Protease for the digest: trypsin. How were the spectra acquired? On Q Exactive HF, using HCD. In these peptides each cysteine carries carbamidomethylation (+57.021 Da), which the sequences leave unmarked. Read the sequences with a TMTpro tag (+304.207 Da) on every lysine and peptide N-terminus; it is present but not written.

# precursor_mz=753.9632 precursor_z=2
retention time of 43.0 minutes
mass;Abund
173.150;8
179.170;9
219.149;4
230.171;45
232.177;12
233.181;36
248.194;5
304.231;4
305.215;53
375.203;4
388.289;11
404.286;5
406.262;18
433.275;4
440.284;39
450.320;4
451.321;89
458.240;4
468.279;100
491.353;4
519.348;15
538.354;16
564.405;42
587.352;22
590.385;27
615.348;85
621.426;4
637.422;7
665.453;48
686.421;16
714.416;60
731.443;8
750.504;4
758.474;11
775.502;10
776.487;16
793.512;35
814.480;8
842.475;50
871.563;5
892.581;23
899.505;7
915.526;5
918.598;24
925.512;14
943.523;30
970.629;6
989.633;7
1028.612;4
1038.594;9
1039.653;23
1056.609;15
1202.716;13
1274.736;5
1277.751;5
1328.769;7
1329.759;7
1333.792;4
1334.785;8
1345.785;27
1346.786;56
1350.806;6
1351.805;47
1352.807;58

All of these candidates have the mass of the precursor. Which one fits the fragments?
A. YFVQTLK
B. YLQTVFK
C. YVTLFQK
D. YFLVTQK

Choose A, YFVQTLK. In terms of matched b and y ions, the counts are 12 for A, 4 for B, 4 for C and 6 for D.

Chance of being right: 0.99
Fragment matches: [(305.215, "cleaved tag"), (375.203, "int FVQ"), (440.284, "a1"), (451.321, "y1"), (468.279, "b1"), (564.405, "y2"), (587.352, "a2"), (615.348, "b2"), (665.453, "y3"), (686.421, "a3"), (714.416, "b3"), (775.502, "y4-H2O"), (776.487, "y4-NH3"), (793.512, "y4"), (814.480, "a4"), (842.475, "b4"), (892.581, "y5"), (915.526, "a5"), (925.512, "b5-H2O"), (943.523, "b5"), (1028.612, "a6"), (1038.594, "b6-H2O"), (1039.653, "y6"), (1056.609, "b6")]